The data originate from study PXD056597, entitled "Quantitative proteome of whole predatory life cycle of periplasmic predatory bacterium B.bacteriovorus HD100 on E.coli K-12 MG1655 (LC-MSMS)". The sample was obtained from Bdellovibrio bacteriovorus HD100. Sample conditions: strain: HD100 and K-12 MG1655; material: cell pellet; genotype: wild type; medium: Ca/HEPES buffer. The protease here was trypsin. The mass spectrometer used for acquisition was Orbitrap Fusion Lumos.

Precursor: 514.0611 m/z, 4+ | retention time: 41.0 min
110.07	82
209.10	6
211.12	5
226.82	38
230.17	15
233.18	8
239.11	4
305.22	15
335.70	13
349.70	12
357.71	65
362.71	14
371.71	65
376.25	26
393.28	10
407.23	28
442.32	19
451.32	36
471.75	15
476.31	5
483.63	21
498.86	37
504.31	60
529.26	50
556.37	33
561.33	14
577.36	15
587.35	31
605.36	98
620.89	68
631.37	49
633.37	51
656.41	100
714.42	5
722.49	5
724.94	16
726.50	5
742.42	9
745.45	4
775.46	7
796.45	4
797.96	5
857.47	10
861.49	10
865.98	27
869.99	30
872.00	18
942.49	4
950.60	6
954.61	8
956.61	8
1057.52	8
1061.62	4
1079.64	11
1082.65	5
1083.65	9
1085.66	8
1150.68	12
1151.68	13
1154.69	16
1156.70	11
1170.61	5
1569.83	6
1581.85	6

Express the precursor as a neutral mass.
Applying (m/z − 1.00728) × 4 yields 2052.215 Da.

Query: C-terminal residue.
K = lysine.

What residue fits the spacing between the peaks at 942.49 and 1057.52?
Subtraction gives 115.03, which matches the residue mass of aspartate (D) (115.03).

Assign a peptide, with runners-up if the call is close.
[TMTpro]-AQTHAEDLK[TMTpro]K[TMTpro]
Assignment confidence: secure

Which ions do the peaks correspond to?
451.32 → y1
442.32 → y2++
498.86 → y3++
556.37 → y4++
620.89 → y5++
656.41 → y6++
724.94 → y7++
483.63 → y7+++
775.46 → y8++
376.25 → b1
504.31 → b2
605.36 → b3
742.42 → b4
371.71 → b4++
407.23 → b5++
942.49 → b6
471.75 → b6++
1057.52 → b7
529.26 → b7++
1170.61 → b8
587.35 → b3-H2O
362.71 → b4-H2O++
476.31 → a2
577.36 → a3
714.42 → a4
209.10 → int HA
211.12 → int TH-CO
239.11 → int TH
110.07 → Imm-H
305.22 → cleaved tag

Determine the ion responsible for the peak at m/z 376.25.
m/z: 376.25 | Ion: b1 | Description: the first residue (A), charge 1+

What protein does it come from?
ATP synthase subunit b (atpF, Q6MGM3), residues 107 to 116.